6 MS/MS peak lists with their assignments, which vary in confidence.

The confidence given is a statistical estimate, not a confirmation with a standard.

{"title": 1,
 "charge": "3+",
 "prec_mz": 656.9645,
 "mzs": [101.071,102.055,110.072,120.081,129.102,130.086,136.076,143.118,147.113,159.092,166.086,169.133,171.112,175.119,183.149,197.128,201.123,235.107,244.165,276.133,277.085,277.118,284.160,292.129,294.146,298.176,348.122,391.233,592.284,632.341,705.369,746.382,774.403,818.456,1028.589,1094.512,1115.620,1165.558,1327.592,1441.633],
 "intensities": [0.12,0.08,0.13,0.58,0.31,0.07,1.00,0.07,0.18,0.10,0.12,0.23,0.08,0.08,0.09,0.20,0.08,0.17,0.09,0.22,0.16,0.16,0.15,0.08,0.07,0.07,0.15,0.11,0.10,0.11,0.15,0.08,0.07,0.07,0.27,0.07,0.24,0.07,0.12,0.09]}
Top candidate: M[Oxidation]EAPPHIFSVSDNAYQF
Match probability: 0.90
Molecular formula: C89H125N21O28S
Calculated monoisotopic mass: 1967.8724 Da
Precursor error: -0.4 ppm
Explained intensity: 51%
Residues the ladder does not order: M1-E2, P4-D12, A14-Y15
Marked peaks:
- imm Q, 101.071
- imm E, 102.055
- imm H, 110.072
- imm F, 120.081
- imm Y, 136.076
- y1+, 166.086
- internal FS, 235.107
- y2-H2O+, 276.133
- b2+, 277.085
- y2-NH3+, 277.118
- internal YQ, 292.129
- y2+, 294.146
- b3+, 348.122
- b12+, 1327.592
- b13+, 1441.633

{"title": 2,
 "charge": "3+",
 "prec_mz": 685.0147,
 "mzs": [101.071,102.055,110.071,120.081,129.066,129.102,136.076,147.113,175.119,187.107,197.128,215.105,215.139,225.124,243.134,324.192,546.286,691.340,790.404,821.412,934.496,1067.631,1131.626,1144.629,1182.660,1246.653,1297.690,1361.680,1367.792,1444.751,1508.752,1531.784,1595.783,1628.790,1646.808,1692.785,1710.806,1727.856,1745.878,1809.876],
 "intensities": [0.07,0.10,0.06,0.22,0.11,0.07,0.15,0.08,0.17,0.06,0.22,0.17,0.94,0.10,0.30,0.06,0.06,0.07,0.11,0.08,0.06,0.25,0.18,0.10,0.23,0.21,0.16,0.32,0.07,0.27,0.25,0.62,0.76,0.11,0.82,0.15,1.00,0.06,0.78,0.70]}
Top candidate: EIVDSFDDM[Oxidation]NLREALLR picked at isotope +1
Match probability: 0.90
Molecular formula: C87H142N24O31S
Calculated monoisotopic mass: 2050.9994 Da
Explained intensity: 83%
Residues the ladder does not order: E1-I2, M9-L16
Marked peaks:
- a1+, 102.055
- imm F, 120.081
- y1+, 175.119
- a2+, 215.139
- b2-H2O+, 225.124
- b2+, 243.134
- b3-H2O+, 324.192
- y9-CH4SO+, 1067.631
- y9+, 1131.626
- y10-CH4SO+, 1182.660
- y10+, 1246.653
- y11-CH4SO+, 1297.690
- y11+, 1361.680
- y12-CH4SO+, 1444.751
- y12+, 1508.752
- y13-CH4SO+, 1531.784
- y13+, 1595.783
- y14-CH4SO+, 1646.808
- y14-H2O+, 1692.785
- y14+, 1710.806
- y15-CH4SO+, 1745.878
- y15+, 1809.876

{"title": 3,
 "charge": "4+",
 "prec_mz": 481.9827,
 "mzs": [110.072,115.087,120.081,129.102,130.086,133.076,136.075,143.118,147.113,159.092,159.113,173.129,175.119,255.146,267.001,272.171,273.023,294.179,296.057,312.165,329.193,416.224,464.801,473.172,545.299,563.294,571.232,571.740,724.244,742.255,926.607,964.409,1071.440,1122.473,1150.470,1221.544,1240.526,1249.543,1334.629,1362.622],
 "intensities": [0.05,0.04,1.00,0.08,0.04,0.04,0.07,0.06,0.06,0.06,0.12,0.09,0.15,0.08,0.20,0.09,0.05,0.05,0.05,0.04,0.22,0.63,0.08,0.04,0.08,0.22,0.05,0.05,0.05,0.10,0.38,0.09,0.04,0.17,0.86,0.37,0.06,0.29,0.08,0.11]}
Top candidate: ADGTIWLEPEVLFSGPR plus a calcium ion in place of two protons (+37.947 Da), site not determined
Match probability: 0.40
Marked peaks:
- imm F, 120.081
- imm W, 159.092
- y1+, 175.119
- y2-NH3+, 255.146
- y2+, 272.171
- y3-NH3+, 312.165
- y3+, 329.193
- y4+, 416.224
- y5+, 563.294
- a10+, 1122.473
- b10+, 1150.470
- a11+, 1221.544
- b11+, 1249.543
- a12+, 1334.629
- b12+, 1362.622

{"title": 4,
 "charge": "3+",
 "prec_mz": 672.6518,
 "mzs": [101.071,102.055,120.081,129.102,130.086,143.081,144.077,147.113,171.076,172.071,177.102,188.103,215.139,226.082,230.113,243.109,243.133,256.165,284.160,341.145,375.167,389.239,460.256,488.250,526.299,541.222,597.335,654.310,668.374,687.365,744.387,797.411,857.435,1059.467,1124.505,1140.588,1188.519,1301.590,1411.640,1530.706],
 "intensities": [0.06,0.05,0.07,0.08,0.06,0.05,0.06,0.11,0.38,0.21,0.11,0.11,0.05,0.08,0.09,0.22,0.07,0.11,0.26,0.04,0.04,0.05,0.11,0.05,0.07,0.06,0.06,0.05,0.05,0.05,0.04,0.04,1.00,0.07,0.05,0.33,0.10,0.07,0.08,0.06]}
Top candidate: NGALETQLEDM[Oxidation]EAAHLEK picked at isotope +1
Match probability: 0.99
Molecular formula: C83H135N23O33S
Calculated monoisotopic mass: 2013.9313 Da
Explained intensity: 33%
Residues the ladder does not order: N1-G2, L4-E5, T6-Q7, D10-M11, L16-E17
Marked peaks:
- imm Q, 101.071
- imm E, 102.055
- y1-H2O+, 129.102
- y1-NH3+, 130.086
- a2+, 144.077
- y1+, 147.113
- b2+, 172.071
- b3-NH3+, 226.082
- b3+, 243.109
- y3+, 389.239
- y4+, 526.299
- y5+, 597.335
- y6+, 668.374
- y7+, 797.411
- y9+, 1059.467
- y10+, 1188.519
- y11+, 1301.590
- y12-H2O+, 1411.640
- y13+, 1530.706

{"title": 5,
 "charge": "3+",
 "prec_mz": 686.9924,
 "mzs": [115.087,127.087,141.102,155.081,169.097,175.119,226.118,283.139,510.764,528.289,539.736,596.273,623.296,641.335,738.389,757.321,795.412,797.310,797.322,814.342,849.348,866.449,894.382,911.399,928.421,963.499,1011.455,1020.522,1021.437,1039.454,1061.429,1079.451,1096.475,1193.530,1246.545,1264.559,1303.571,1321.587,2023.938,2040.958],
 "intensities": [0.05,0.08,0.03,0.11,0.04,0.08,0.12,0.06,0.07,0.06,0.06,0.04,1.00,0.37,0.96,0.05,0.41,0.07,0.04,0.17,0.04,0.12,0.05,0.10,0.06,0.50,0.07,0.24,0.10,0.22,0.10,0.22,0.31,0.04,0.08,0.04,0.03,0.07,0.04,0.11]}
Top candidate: QGDRGENGPQGPAGPP[Oxidation]GPAGAR
Match probability: 0.90
Molecular formula: C83H131N31O31
Calculated monoisotopic mass: 2057.9627 Da
Precursor error: -3.6 ppm
Explained intensity: 76%
Residues the ladder does not order: Q1-N7, G17-A21
Marked peaks:
- internal GP-CO, 127.087
- internal PA-CO, 141.102
- internal GP, 155.081
- internal PA, 169.097
- y1+, 175.119
- internal PQ, 226.118
- internal GPQ, 283.139
- y12++, 510.764
- y6+, 528.289
- b11-H2O++, 539.736
- y7+, 641.335
- y8+, 738.389
- b7+, 757.321
- y9+, 795.412
- b8-NH3+, 797.322
- b8+, 814.342
- y10+, 866.449
- b9+, 911.399
- y11+, 963.499
- a10+, 1011.455
- y12+, 1020.522
- b10-H2O+, 1021.437
- b10+, 1039.454
- b11-NH3+, 1079.451
- b11+, 1096.475
- b12+, 1193.530
- b13-H2O+, 1246.545
- b13+, 1264.559
- b14-H2O+, 1303.571
- b14+, 1321.587

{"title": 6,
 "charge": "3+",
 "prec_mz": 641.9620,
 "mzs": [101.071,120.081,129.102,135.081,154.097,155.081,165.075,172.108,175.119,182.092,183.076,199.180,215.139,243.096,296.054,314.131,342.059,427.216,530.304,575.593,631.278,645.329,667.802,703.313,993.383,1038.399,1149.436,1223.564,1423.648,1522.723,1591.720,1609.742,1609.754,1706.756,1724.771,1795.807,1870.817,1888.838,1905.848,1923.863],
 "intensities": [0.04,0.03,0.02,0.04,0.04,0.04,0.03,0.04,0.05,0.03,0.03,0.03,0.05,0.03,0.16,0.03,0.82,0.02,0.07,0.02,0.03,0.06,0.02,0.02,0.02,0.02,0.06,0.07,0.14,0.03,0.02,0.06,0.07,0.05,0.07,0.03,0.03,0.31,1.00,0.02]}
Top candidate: QADSVAELGEQIDNLQR with a calcium ion in place of two protons (+37.947 Da); the site is not settled
Match probability: 0.90
Marked peaks:
- a1+, 101.071
- a2+, 172.108
- y1+, 175.119
- b2-H2O+, 182.092
- b2-NH3+, 183.076
- y4+, 530.304
- y15+++, 575.593
- y5+, 645.329
- y11-H2O++, 667.802
- y12-H2O++, 703.313
- b10+, 1038.399
- b11-NH3+, 1149.436
- y10+, 1223.564
- y12+, 1423.648
- y13+, 1522.723
- y14-H2O+, 1591.720
- y14+, 1609.754
- y15-H2O+, 1706.756
- y15+, 1724.771
- y16+, 1795.807
- precursor+, 1923.863

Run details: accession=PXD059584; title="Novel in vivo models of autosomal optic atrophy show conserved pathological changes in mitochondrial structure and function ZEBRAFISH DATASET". Organism of origin: Danio rerio. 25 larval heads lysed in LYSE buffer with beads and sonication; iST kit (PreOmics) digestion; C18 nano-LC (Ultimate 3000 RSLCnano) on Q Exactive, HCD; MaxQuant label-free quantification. Conditions of this sample: material: larval heads. The proteins were cleaved with trypsin. Acquisition was done on Q Exactive. Fragments with a clear isotope pattern were recalculated as singly charged ions.